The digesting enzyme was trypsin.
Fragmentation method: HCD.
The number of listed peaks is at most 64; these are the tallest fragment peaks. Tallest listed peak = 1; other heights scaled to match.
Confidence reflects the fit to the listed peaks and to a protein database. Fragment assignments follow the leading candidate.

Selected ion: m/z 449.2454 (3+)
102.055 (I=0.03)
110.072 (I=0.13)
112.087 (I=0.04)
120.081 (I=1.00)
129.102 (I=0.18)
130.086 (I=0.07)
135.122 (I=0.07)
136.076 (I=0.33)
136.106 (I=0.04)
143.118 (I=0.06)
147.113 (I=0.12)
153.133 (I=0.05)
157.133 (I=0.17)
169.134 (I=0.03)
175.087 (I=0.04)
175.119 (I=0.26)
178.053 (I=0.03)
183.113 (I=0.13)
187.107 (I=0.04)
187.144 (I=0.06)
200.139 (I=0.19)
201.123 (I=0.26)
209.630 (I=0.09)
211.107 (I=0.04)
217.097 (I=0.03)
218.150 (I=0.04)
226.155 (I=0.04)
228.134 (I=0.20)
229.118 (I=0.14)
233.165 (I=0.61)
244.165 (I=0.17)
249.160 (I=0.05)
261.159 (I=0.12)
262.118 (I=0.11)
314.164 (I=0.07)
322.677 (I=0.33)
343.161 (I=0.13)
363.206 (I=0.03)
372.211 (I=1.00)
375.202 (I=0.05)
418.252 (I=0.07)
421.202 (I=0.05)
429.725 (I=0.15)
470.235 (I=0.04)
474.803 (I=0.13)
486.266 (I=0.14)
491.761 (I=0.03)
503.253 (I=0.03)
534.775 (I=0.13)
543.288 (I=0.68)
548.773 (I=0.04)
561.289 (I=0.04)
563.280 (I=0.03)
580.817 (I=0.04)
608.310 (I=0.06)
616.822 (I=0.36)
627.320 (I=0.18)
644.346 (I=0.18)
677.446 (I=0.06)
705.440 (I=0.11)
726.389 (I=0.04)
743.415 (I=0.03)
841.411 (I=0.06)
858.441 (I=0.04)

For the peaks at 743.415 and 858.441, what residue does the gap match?
The residue matching the gap of 115.026 is aspartate (D), residue mass 115.027.

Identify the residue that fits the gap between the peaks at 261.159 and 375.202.
The step is 114.043; asparagine (N) has residue mass 114.043 and matches it.

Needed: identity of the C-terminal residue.
Arginine [R].

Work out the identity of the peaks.
175.119 (y(1) +R); 418.252 (y(3) +SR); 209.630 (y(3)^2); 644.346 (y(5) +PE); 322.677 (y(5)^2); 743.415 (y(6) +V); 372.211 (y(6)^2); 858.441 (y(7) +D); 429.725 (y(7)^2); 486.266 (y(8)^2 +L); 543.288 (y(9)^2 +N); 616.822 (y(10)^2 +F); 261.159 (b(2) +LF); 375.202 (b(3) +N); 627.320 (y(5)-17); 314.164 (y(5)-17^2); 726.389 (y(6)-17); 363.206 (y(6)-18^2); 841.411 (y(7)-17); 534.775 (y(9)-17^2); 608.310 (y(10)-17^2); 233.165 (a(2)); 200.139 (int(NL-28)); 201.123 (int(LD-28)); 228.134 (int(NL)); 229.118 (int(LD)); 262.118 (int(FN)); 343.161 (int(NLD)); 470.235 (int(PESR)); 102.055 (imm E); 112.087 (imm R-17); 120.081 (imm F)

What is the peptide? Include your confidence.
LFNLDVPESRR (very high)

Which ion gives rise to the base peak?
At m/z 120.081: imm F, corresponding to the immonium ion of phenylalanine.

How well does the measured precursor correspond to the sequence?
The deviation from the calculated m/z of 449.2456 is -0.5 ppm.

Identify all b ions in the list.
b2 and b3.